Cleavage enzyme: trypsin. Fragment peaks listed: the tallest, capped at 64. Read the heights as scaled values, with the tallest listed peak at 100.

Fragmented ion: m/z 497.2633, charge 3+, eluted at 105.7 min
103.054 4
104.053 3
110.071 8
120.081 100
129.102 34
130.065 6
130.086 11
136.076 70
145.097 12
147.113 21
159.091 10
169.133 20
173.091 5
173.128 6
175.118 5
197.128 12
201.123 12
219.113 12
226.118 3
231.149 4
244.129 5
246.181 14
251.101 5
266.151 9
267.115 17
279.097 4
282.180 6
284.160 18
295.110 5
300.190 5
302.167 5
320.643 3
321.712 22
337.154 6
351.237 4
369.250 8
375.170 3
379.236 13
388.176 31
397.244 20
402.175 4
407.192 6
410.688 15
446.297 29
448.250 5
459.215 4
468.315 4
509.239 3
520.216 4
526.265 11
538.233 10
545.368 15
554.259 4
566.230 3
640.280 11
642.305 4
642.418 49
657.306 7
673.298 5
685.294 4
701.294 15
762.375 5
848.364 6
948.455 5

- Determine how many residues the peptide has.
  12 residues.

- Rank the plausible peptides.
  YMKDYFPVSLVK, probability 99%

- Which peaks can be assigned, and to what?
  {"immonium F": 120.081, "immonium Y": 136.076, "y6": 642.418, "y1-H2O": 129.102, "y4": 446.297, "y6^2": 321.712, "y1": 147.113, "internal-PVSL": 397.244, "internal-PV-CO": 169.133, "internal-PVS": 284.160, "a2": 267.115, "b5": 701.294, "y5": 545.368, "y2": 246.181, "internal-PV": 197.128, "internal-SL": 201.123, "y1-NH3": 130.086, "b4": 538.233, "internal-PVS-H2O": 266.151, "internal-KDY": 407.192, "b6": 848.364, "internal-VSL-H2O": 282.180, "internal-SL-CO": 173.128, "b2": 295.110, "internal-DY-CO": 251.101, "a5": 673.298, "internal-KD": 244.129, "internal-VSL": 300.190, "internal-KDYF": 554.259, "internal-DY": 279.097, "internal-MKD": 375.170, "immonium M": 104.053}

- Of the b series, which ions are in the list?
  b2, b4, b5 and b6.

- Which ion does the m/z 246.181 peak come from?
  m/z 246.181 is y2: the last 2 residues (VK), charge 1+.

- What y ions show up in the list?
  y1, y2, y4, y5 and y6.

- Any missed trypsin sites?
  The peptide has 1, after K3.